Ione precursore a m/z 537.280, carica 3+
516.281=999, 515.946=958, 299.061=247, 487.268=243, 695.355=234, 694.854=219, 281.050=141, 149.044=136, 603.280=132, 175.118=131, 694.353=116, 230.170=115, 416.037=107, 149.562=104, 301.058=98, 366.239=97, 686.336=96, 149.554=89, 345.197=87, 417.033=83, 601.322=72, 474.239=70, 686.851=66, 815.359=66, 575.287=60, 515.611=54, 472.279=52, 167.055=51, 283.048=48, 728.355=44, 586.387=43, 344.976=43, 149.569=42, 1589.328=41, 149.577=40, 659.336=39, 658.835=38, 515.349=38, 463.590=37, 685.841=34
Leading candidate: [TMT6plex]-DEEM[Oxidation]EQAK[TMT6plex]R (high)
PTMs: a TMT 6/10/11-plex tag on the N-terminus, oxidation on M4 and a TMT 6/10/11-plex tag on K8
Matched intensity: 52%
Bonds covered: 5 of 8
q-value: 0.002
Interpreted peaks: 175.118 = y1, 230.170 = intact tag, 345.197 = b1, 366.239 = y4^2, 474.239 = b2, 515.349 = y2-NH3, 515.946 = precursor-CH4SO^3, 516.281 = precursor-CH4SO^3 iso1, 575.287 = a3, 586.387 = y3-NH3, 603.280 = b3, 815.359 = b5-CH4SO

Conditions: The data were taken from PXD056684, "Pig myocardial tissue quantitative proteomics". The specimen is from Sus scrofa domesticus. The sample: strain: Large White; material: myocardial tissue. The protein sample was treated with trypsin for digestion. Data were collected with HCD fragmentation on Orbitrap Fusion.